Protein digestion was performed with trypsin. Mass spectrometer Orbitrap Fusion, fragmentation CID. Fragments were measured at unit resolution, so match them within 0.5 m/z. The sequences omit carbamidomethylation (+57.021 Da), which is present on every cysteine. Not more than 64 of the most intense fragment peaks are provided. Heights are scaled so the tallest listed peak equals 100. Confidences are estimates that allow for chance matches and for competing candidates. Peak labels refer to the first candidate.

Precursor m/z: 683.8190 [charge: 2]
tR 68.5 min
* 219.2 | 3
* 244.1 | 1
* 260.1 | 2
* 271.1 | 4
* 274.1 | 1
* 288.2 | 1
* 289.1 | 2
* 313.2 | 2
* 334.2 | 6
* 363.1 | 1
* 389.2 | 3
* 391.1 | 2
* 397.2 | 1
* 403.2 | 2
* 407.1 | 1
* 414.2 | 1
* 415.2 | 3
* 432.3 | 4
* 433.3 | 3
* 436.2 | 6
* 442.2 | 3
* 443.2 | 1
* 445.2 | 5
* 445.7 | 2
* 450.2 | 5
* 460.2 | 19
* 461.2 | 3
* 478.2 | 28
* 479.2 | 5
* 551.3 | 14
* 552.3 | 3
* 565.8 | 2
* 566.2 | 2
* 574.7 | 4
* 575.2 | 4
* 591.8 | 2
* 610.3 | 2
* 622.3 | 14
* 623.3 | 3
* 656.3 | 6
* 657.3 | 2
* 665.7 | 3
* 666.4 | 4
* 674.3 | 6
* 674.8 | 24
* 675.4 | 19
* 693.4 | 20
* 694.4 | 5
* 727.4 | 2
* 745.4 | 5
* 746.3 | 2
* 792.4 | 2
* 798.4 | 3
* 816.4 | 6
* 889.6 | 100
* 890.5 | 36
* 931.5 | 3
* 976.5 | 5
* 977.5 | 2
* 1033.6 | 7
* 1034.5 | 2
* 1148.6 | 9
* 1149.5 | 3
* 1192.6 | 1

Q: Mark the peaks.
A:
436.2,y3 +FNR
551.3,y4 +D
622.3,y5 +A
693.4,y6 +A
792.4,y7 +V
889.6,y8 +P
445.2,y8^2+
976.5,y9 +S
1033.6,y10 +G
1148.6,y11 +D
574.7,y11^2+
219.2,b2 +FA
334.2,b3 +D
478.2,b5 +GS
575.2,b6 +P
674.3,b7 +V
745.4,b8 +A
816.4,b9 +A
931.5,b10 +D
1192.6,b12 +FN
271.1,y2-H2O
460.2,b5-H2O
656.3,b7-H2O
727.4,b8-H2O
798.4,b9-H2O
450.2,a5
674.8,parent-H2O^2+
479.2,b5 isotope
552.3,y4 isotope
623.3,y5 isotope
657.3,b7-H2O isotope
694.4,y6 isotope
746.3,b8 isotope
890.5,y8 isotope
977.5,y9 isotope
1034.5,y10 isotope
1149.5,y11 isotope

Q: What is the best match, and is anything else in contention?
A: FADGSPVAADFNR
Match probability: 99%

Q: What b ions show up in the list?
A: b2, b3, b5, b6, b7, b8, b9, b10 and b12.

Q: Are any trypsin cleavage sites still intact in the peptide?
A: Missed sites: 0.